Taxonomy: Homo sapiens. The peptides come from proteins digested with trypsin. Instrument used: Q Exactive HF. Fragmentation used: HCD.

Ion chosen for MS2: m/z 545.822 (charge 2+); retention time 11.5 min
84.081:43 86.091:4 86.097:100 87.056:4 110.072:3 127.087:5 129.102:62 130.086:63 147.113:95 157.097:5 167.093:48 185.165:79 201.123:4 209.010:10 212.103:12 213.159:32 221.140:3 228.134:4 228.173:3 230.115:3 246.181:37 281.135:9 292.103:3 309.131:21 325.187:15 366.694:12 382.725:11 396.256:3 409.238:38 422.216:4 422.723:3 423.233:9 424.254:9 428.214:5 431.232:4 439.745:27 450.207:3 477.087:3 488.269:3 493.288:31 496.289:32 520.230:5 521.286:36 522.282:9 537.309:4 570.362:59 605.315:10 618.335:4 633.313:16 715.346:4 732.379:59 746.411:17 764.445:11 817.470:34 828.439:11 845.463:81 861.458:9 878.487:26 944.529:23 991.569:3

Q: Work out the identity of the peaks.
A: immonium K-NH3 (84.081), immonium L/I (86.097), immonium N (87.056), immonium H (110.072), y1-H2O (129.102), y1-NH3 (130.086), y1 (147.113), a2 (185.165), PN internal (212.103), b2 (213.159), LN internal (228.134), y2-H2O (228.173), y2 (246.181), NH[+57.0215]-CO internal (281.135), NH[+57.0215] internal (309.131), PNI internal (325.187), b6 2+ (366.694), y6 2+ (382.725), LNH[+57.0215] internal (422.216), b7 2+ (423.233), PNIV internal (424.254), y7-NH3 2+ (431.232), y7 2+ (439.745), a4 (493.288), y8 2+ (496.289), NH[+57.0215]PN internal (520.230), b4 (521.286), precursor-NH3 2+ (537.309), y5 (570.362), b5 (618.335), b6-NH3 (715.346), b6 (732.379), y6 (764.445), a7 (817.470), b7-NH3 (828.439), b7 (845.463), y7-NH3 (861.458), y7 (878.487), b8 (944.529), y8 (991.569)

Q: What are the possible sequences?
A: VLNH[+57.0215]PNIVK
Assignment confidence: probable
Lower-ranked matches: none

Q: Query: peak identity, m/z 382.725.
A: m/z 382.725 is identified as y6 2+, representing the last 6 residues (HPNIVK), charge 2+.

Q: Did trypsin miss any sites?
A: No missed cleavages.